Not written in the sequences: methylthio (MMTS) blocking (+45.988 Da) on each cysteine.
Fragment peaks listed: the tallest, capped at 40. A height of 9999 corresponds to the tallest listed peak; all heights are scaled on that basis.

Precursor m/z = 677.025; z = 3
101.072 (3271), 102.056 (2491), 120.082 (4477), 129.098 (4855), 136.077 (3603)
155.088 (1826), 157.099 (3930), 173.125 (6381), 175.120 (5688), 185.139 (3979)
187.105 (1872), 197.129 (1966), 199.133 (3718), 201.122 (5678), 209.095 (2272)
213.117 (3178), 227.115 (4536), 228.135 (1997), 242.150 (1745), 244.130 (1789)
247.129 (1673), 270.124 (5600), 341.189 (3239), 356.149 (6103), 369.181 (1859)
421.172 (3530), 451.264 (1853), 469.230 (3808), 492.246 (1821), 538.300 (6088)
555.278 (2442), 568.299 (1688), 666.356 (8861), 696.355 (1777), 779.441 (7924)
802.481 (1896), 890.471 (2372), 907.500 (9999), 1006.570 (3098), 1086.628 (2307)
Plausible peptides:
  GPDVSVPEELVQIQSYLR: very high
Modifications: none
Chemical formula: C90H145N23O30
Neutral mass: 2028.053 Da
Order not fixed by the main ion series: G1-V4, S5-V6, P7-L10, Y16-L17
Fragment ions: y7 at 907.50, y5 at 666.36, y6 at 779.44, y4 at 538.30, y1 at 175.12, int(PEEL) at 469.23, Y immonium at 136.08, Q immonium at 101.07, y8 at 1006.57, E immonium at 102.06, b6 at 555.28, y7-NH3 at 890.47, b4 at 369.18, y3 at 451.26, int(IQSY) at 492.25, int(PEELVQ) at 696.36, int(PEELV) at 568.30

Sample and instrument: Derived from Solanum tuberosum. Experimental condition: material: tuber tissue. The sample was digested using trypsin. What were the spectra measured on? Q Exactive.